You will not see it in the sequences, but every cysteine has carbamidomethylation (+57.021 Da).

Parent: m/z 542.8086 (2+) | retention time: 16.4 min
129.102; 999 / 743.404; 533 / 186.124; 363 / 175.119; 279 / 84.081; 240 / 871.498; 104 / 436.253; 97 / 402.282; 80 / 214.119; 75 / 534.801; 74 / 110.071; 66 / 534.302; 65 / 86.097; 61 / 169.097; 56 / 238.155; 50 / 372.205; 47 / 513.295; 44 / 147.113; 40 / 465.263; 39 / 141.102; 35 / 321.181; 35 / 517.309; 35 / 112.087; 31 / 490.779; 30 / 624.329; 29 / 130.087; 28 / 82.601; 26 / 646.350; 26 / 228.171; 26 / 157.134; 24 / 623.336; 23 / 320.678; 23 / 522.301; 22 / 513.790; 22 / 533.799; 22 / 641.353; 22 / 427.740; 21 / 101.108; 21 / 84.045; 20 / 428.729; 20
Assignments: 743.404 -> y6, 186.124 -> a2, 175.119 -> y1, 84.081 -> immonium K-NH3, 871.498 -> y7, 436.253 -> y7²⁺, 402.282 -> y3, 214.119 -> b2, 372.205 -> y6²⁺, 517.309 -> y4, 112.087 -> immonium R-NH3, 646.350 -> y5, 228.171 -> internal-VK, 533.799 -> parent-H2O²⁺, 427.740 -> y7-NH3²⁺, 101.108 -> immonium K, 84.045 -> immonium E-H2O
Candidates:
* NVKPEDVKR, 99%
Modifications: none
Molecular formula: C46H81N15O15
Calculated monoisotopic mass: 1083.6037 Da
Share of listed intensity explained: 52%
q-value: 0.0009
Organism: Homo sapiens
Order not shown by the fragments: N1-V2, V7-K8

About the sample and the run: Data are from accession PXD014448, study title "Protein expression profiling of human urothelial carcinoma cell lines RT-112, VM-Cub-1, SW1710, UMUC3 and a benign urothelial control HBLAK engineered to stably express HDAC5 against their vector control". The specimen is from Homo sapiens. Experimental condition: strain: VM-CUB-1; material: cultured cells; genotype: empty vector control; health: urothelial carcinoma; medium: DMEM GlutaMAX with 10% fetal calf serum. Enzymatic digestion was performed using trypsin. Instrument used: Q Exactive. Fragmentation used: HCD.